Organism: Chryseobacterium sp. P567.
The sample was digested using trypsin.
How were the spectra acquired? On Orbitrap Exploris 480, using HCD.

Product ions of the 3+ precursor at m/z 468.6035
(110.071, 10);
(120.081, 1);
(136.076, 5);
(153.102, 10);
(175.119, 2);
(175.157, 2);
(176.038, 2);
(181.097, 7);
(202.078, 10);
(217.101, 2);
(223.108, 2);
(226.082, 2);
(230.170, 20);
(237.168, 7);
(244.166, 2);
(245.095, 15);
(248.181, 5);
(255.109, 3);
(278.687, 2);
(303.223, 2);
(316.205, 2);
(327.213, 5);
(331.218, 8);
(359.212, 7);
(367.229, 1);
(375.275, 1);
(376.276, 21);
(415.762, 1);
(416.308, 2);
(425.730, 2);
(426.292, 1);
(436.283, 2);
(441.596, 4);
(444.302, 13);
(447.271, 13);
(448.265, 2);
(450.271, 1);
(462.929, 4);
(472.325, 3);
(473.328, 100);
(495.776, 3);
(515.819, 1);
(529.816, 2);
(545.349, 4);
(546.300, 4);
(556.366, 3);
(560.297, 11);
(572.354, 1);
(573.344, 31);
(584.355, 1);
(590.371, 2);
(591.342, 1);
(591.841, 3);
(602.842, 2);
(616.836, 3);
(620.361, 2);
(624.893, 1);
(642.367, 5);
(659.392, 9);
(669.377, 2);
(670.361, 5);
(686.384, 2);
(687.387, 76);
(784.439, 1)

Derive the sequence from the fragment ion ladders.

Neutral mass 1402.789 Da (precursor m/z 468.6035, 3+).

y series read C-terminus first; origin at water plus a proton (19.018):
y1 376.276: +357.258 = K(+229.16)
y2 473.328: +97.052 = P
y3 620.361: +147.033 = M(+15.99)
Delta mass, final y ion to intact peptide (MH+): 783.43 = a stretch of undetermined residues

b ions: N-terminus first, starting mass one proton (1.007):
b1 331.218: +330.211 = T with the terminal +229.16
b2 444.302: +113.084 = L/I
b3 573.344: +129.042 = E
b4 687.387: +114.043 = N
b5 784.439: +97.052 = P
Difference between MH+ less water and the last b ion: 601.35 = a stretch of undetermined residues

This spectrum was matched to [TMT6plex]-TLENPM[Oxidation]PK[TMT6plex], which has a computed mass of 1402.790 Da. Caveat: nothing in these steps tells L from I.

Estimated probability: 0.99
What each peak is: internal PM[Oxidation]-28 (217.101) | cleaved tag (230.170) | y2^2 (237.168) | internal PM[Oxidation] (245.095) | a1 (303.223) | y4-64^2 (327.213) | b1 (331.218) | y4^2 (359.212) | y1 (376.276) | a2 (416.308) | b2-18 (426.292) | b2 (444.302) | precursor-64^3 (447.271) | precursor-17^3 (462.929) | y2 (473.328) | a3 (545.349) | y3-64 (556.366) | b3 (573.344) | y3 (620.361) | a4 (659.392) | b4-18 (669.377) | b4-17 (670.361) | b4 (687.387) | b5 (784.439)